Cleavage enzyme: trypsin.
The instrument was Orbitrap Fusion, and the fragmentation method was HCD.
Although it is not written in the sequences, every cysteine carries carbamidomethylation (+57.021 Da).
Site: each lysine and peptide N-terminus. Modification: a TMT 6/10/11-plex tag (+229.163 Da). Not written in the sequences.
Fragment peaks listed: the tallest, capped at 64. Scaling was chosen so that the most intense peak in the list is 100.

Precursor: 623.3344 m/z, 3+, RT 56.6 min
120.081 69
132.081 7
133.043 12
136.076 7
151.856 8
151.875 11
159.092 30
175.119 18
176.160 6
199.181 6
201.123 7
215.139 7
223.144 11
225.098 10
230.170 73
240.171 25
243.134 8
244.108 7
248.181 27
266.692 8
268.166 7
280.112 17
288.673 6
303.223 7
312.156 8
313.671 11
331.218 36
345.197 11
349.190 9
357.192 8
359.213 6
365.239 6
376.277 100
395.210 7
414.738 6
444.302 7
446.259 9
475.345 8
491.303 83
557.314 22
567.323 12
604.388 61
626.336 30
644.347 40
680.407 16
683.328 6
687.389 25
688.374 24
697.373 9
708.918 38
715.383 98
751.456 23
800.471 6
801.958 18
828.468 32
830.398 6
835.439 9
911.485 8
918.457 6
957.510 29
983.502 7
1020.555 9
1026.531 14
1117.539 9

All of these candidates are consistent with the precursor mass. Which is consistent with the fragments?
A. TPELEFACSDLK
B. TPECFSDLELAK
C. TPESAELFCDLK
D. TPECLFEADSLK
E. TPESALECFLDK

E fits best. Ion matches (b and y): 4 for A, 3 for B, 8 for C, 4 for D and 12 for E.

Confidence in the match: 99%
What each peak is:
- 120.081: imm(F)
- 133.043: imm(C(cam))
- 215.139: internal-LE-CO
- 230.170: cleaved tag
- 243.134: internal-LE
- 303.223: a1
- 331.218: b1
- 376.277: y1
- 491.303: y2
- 557.314: b3
- 604.388: y3
- 626.336: b4-H2O
- 644.347: b4
- 687.389: a5
- 697.373: b5-H2O
- 715.383: b5
- 751.456: y4
- 800.471: a6
- 828.468: b6
- 911.485: y5
- 957.510: b7
- 1117.539: b8